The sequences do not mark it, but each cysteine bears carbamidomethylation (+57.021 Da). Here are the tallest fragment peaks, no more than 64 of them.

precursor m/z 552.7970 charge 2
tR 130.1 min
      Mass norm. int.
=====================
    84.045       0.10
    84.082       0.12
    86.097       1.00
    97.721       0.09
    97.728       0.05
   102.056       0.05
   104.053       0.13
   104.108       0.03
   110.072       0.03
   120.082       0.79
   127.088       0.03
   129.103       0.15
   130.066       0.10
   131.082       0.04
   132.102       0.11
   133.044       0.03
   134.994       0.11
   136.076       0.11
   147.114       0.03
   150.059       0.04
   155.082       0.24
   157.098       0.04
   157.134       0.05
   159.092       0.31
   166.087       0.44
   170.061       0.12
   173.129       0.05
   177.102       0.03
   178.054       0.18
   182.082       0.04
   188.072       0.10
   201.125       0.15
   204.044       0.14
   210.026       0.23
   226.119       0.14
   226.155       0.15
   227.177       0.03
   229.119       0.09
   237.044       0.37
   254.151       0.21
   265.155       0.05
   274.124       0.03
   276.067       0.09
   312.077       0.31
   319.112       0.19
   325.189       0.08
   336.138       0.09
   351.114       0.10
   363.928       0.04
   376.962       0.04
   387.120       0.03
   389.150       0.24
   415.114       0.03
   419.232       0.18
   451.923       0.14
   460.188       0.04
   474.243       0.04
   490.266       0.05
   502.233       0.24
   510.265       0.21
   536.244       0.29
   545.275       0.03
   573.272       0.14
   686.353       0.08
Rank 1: ICDLIAPGVF [99%]
Modified residues: only the fixed ones
Formula: C51H81N11O14S
Error: +9.9 ppm
Matched intensity: 40%
Bond coverage: 7 of 9
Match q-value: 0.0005
Source protein: Serpin domain-containing protein (NEMVEDRAFT_v1g122048, A7SKW7)
Position in protein: 137-146
Precursor neutral mass: 1103.579 Da
Peak identities:
166.087  y1
265.155  y2
419.232  y4
490.266  y5
274.124  b2
389.150  b3
502.233  b4
686.353  b6
474.243  a4
226.119  internal APG
254.151  internal PGV
325.189  internal APGV
86.097  imm(L/I)
120.082  imm(F)
133.044  imm(C(cam))

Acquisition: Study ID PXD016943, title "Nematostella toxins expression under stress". The sample under study is from Nematostella vectensis. Recorded for this sample: material: whole polyps (3 females pooled); strain: North Carolina population; treatment: control (20 °C, normal conditions). The peptides result from digestion with trypsin. Instrument used: Q Exactive. Fragmentation used: HCD.